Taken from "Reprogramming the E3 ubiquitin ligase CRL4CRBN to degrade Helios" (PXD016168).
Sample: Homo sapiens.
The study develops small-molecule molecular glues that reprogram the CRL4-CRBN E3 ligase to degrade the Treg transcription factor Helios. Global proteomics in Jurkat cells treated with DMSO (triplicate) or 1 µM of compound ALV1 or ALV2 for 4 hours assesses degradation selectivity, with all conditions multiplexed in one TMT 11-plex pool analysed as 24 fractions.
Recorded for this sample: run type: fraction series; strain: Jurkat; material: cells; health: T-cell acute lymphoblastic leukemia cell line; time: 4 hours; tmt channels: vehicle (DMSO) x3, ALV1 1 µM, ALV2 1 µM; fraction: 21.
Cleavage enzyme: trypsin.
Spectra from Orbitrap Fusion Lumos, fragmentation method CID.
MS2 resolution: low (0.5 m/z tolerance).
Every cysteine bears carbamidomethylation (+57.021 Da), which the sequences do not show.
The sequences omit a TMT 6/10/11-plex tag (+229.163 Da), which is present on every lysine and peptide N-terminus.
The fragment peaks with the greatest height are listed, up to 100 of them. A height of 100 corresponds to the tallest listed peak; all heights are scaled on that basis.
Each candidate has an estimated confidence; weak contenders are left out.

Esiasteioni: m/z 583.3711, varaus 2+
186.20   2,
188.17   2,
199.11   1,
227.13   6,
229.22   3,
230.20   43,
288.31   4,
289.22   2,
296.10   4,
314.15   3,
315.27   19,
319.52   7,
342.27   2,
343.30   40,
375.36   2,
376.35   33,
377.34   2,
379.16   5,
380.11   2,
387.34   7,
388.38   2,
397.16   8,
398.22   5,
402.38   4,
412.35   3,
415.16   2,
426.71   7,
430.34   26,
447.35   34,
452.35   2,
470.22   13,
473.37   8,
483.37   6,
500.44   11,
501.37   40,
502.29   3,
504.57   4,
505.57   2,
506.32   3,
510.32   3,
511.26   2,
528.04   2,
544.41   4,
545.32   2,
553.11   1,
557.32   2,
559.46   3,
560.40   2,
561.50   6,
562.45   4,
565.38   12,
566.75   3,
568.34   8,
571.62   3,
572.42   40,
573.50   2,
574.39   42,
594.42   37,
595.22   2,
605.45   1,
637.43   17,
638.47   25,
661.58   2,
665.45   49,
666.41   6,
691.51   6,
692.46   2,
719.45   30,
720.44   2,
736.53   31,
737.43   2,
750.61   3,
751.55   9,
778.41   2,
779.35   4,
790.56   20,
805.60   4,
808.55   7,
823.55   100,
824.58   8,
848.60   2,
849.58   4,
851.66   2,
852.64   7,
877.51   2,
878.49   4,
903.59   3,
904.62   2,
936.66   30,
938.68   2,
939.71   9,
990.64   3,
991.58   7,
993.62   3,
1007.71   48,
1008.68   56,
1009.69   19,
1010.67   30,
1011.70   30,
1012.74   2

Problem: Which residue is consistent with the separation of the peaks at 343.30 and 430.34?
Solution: The peaks are 87.04 apart, matching serine (S) with residue mass 87.03.

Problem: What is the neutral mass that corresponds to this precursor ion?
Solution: 1164.728 Da; that is (m/z − 1.00728) times 2.

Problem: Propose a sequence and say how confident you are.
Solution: LSAAFAK (99%)

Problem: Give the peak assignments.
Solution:
315.27 → a1
343.30 → b1
376.35 → y1
377.34 → y1 isotope
402.38 → a2
430.34 → b2
447.35 → y2
473.37 → a3
483.37 → b3-H2O
501.37 → b3
502.29 → b3 isotope
544.41 → a4
572.42 → b4
573.50 → b4 isotope
574.39 → prec-H2O++
594.42 → y3
595.22 → y3 isotope
665.45 → y4
666.41 → y4 isotope
691.51 → a5
719.45 → b5
720.44 → b5 isotope
736.53 → y5
737.43 → y5 isotope
790.56 → b6
805.60 → y6-H2O
823.55 → y6
824.58 → y6 isotope

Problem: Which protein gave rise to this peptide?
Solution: CDK5 regulatory subunit-associated protein 2 (CDK5RAP2, Q96SN8), residues 344 to 350.